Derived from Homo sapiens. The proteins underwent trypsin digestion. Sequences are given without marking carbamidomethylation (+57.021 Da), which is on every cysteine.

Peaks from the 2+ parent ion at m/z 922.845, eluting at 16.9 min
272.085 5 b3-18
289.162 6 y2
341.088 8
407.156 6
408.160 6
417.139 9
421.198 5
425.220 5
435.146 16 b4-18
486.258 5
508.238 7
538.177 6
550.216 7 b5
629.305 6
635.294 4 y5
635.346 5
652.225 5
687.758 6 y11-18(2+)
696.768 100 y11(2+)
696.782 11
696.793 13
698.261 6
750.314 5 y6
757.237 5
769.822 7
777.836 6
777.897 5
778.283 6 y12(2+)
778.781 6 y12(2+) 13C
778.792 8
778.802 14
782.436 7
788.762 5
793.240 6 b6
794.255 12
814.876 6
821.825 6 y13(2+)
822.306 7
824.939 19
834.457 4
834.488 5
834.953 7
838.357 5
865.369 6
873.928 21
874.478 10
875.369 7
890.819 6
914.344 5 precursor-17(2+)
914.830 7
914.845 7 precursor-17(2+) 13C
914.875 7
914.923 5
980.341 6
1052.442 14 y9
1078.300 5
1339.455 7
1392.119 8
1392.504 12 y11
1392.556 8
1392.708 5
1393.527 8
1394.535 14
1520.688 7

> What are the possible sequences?
DSSYPY[Phospho]SQSDQSMNR
Chance of being right: 0.99
Lower-ranked matches: nothing close